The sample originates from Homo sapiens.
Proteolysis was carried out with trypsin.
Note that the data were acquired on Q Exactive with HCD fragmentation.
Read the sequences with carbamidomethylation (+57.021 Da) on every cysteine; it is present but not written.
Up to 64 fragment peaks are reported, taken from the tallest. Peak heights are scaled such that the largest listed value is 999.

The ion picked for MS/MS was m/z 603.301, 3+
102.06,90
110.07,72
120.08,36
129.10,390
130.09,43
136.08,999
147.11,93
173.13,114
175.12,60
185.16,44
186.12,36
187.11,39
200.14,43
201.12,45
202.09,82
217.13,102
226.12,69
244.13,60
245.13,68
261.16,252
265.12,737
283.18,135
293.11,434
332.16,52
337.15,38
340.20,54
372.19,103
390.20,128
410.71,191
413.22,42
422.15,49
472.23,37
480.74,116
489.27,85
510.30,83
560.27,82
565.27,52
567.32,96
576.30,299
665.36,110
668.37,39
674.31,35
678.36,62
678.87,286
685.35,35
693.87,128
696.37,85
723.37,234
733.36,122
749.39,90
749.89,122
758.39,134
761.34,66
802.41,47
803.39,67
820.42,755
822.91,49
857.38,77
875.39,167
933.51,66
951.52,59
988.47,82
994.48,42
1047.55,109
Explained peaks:
y1: 147.11
y2: 261.16
y3: 390.20
y4: 489.27
y5: 576.30
y6: 723.37
y7: 820.42
y7++: 410.71
y8: 933.51
y9: 1047.55
y12++: 665.36
y13++: 693.87
y14++: 758.39
y15++: 822.91
b2: 293.11
b3: 422.15
b7: 761.34
b8: 875.39
b9: 988.47
y1-H2O: 129.10
y1-NH3: 130.09
y2-NH3: 244.13
y3-H2O: 372.19
y7-H2O: 802.41
y7-NH3: 803.39
y13-NH3++: 685.35
y14-H2O++: 749.39
y14-NH3++: 749.89
b8-H2O: 857.38
a2: 265.12
internal-GK: 186.12
internal-SV: 187.11
internal-PF-CO: 217.13
internal-PF: 245.13
internal-PGK: 283.18
internal-PFS: 332.16
internal-GPGK: 340.20
internal-PGKNL: 510.30
internal-PFSVE: 560.27
internal-PFSVEN: 674.31
E immonium: 102.06
F immonium: 120.08
Y immonium: 136.08
Putative IDs:
1) YEEGPGKNLPFSVENK (confidence 99%)
Modified residues: none
Chemical formula: C81H122N20O27
Intensity explained: 81%
Taxon: Homo sapiens
Measured neutral mass: 1806.881 Da